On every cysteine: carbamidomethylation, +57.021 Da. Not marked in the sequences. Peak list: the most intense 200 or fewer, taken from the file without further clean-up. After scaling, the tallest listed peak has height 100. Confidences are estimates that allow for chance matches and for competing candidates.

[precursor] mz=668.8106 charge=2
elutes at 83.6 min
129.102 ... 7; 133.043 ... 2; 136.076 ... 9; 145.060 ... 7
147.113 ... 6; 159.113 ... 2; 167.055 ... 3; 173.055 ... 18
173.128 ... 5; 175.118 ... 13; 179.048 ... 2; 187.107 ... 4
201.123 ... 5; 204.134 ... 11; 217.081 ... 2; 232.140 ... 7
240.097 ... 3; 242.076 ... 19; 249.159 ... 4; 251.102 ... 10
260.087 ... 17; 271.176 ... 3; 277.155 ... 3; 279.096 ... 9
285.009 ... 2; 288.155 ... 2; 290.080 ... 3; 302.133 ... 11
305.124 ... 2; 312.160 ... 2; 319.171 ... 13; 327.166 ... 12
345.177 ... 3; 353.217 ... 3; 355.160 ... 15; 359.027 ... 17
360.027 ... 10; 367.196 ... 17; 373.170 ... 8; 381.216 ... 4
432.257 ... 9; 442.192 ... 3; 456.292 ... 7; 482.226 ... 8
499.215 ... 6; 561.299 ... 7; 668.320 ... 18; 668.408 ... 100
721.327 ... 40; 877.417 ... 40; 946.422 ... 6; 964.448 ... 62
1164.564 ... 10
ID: [Carbamyl]-ESLSGVCEISGR (very likely)
Molecular formula: C52H89N17O22S
Calculated monoisotopic mass: 1335.6089 Da
Precursor error: -1.7 ppm
Matched intensity: 51%
Bond coverage: 10 of 11
Protein match: Defensin alpha 5 (DEFA5, Q01523)
Taxon: Homo sapiens
Precursor neutral mass: 1335.607 Da
Residues whose order the peaks leave open: G5-V6
Identified fragments: 133.04 immonium C(cam), 145.06 a1, 173.06 b1, 173.13 int(SL-CO), 175.12 y1, 201.12 int(SL), 232.14 y2, 242.08 b2-H2O, 260.09 b2, 288.16 int(SLS), 290.08 int(CE), 319.17 y3, 345.18 a3, 355.16 b3-H2O, 373.17 b3, 432.26 y4, 442.19 b4-H2O, 499.22 b5-H2O, 561.30 y5, 721.33 y6, 877.42 y8, 964.45 y9, 1164.56 y11

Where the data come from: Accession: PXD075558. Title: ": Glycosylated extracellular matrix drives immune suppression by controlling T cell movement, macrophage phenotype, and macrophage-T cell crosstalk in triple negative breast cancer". Species sampled: Homo sapiens. Cleaved with trypsin. MS/MS acquired on Q Exactive.